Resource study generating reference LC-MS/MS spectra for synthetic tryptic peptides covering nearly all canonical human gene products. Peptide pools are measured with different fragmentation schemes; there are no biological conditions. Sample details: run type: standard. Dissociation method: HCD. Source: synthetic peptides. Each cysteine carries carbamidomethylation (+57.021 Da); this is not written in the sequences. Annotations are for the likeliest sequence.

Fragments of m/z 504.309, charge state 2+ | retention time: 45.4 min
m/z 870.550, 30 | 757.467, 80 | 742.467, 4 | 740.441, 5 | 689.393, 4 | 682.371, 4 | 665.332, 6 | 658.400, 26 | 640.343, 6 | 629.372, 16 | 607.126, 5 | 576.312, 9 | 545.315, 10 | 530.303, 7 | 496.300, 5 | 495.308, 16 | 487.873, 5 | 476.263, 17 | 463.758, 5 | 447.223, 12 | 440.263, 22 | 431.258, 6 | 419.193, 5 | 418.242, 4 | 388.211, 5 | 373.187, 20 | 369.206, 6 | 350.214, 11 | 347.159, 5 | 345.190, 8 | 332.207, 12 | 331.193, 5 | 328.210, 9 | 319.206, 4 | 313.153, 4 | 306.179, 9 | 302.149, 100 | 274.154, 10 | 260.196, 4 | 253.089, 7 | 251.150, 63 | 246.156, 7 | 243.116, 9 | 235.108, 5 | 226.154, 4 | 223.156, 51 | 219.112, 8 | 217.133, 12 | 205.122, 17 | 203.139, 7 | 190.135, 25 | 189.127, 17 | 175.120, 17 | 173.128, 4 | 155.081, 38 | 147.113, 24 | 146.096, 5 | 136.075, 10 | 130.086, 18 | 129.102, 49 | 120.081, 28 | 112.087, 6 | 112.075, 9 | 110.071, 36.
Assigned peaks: y1 at 147.113, y4 at 545.315, y5 at 658.400, y6 at 757.467, y7 at 870.550, b2 at 251.150, b3 at 350.214, b7²⁺ at 431.258, y1-H2O at 129.102, y1-NH3 at 130.086, y6-NH3 at 740.441, b3-H2O at 332.207, a2 at 223.156, prec-H2O²⁺ at 495.308, immonium H at 110.071, immonium R-NH3 at 112.087
First choice: HLVLNQRK [near certain]
Modifications: none
Chemical formula: C44H78N16O11
Precursor neutral mass: 1006.603 Da
Order not shown by the fragments: N5-R7